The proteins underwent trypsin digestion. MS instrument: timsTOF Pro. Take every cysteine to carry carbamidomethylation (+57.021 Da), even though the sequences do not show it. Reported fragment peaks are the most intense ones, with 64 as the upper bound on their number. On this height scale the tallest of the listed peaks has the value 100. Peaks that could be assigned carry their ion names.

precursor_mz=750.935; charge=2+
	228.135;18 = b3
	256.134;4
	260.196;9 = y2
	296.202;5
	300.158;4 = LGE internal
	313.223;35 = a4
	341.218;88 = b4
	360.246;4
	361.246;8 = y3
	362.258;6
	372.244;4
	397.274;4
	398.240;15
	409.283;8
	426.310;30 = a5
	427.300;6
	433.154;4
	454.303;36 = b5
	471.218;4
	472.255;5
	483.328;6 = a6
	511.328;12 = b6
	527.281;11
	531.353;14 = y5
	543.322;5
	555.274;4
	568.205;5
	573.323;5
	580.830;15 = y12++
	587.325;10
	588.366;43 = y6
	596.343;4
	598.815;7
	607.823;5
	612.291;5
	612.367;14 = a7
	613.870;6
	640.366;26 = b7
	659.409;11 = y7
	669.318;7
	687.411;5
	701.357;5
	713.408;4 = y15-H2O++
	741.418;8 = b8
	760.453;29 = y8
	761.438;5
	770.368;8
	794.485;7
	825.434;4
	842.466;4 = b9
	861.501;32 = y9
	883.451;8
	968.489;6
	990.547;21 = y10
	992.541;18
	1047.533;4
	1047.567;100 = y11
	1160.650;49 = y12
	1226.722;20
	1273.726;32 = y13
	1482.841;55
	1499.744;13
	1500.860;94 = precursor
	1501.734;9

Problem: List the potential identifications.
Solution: GGIILGETTAGAVTLK 99%